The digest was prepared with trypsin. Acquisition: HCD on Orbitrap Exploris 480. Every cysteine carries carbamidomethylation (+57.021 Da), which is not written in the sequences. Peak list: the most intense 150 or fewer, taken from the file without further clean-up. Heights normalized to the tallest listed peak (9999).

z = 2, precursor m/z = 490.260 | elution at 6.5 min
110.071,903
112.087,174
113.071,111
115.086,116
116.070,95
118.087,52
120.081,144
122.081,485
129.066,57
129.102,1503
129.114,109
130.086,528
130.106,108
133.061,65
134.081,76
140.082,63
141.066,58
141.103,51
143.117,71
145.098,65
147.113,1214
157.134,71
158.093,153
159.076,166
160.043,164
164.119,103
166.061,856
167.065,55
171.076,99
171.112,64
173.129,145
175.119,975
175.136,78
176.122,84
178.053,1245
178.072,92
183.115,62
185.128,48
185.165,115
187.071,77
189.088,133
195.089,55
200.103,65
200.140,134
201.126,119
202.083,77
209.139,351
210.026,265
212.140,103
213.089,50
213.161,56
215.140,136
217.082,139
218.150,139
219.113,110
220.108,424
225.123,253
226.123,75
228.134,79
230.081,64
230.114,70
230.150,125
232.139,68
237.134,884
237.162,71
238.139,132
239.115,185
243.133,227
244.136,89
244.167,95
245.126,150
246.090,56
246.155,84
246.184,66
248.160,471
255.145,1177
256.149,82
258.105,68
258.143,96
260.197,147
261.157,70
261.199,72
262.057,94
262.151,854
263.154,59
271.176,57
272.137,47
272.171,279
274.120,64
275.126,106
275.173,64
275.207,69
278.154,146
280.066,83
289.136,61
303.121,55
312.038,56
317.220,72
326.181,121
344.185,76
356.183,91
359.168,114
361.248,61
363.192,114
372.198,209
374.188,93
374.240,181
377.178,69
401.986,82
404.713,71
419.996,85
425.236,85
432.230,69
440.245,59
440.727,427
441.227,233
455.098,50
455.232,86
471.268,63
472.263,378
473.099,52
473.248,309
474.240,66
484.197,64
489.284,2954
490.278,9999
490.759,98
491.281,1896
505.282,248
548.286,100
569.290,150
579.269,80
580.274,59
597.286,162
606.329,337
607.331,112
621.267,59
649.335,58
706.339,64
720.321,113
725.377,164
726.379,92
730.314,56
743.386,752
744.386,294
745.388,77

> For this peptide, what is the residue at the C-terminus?
Lysine (K).

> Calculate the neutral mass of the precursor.
A neutral mass of 978.505 Da follows from (m/z − 1.00728) × 2.

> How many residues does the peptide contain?
Residues: 9.

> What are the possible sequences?
1. VHHTMGGIK, 90%
2. VHHTMGGLK, 10%

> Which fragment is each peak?
110.071 [immonium H]; 129.102 [y1-H2O]; 130.086 [y1-NH3]; 130.106 [y1-H2O isotope]; 147.113 [y1]; 209.139 [a2]; 228.134 [int. GGI]; 237.134 [b2]; 238.139 [b2 isotope]; 246.090 [int. MGG]; 260.197 [y2]; 317.220 [y3]; 356.183 [b3-H2O]; 363.192 [y7-H2O 2+]; 372.198 [y7 2+]; 374.240 [y4]; 440.727 [y8 2+]; 441.227 [y8 2+ isotope]; 505.282 [y5]; 606.329 [y6]; 607.331 [y6 isotope]; 720.321 [b7]; 725.377 [y7-H2O]; 726.379 [y7-H2O isotope]; 743.386 [y7]; 744.386 [y7 isotope]; 745.388 [y7 2nd isotope]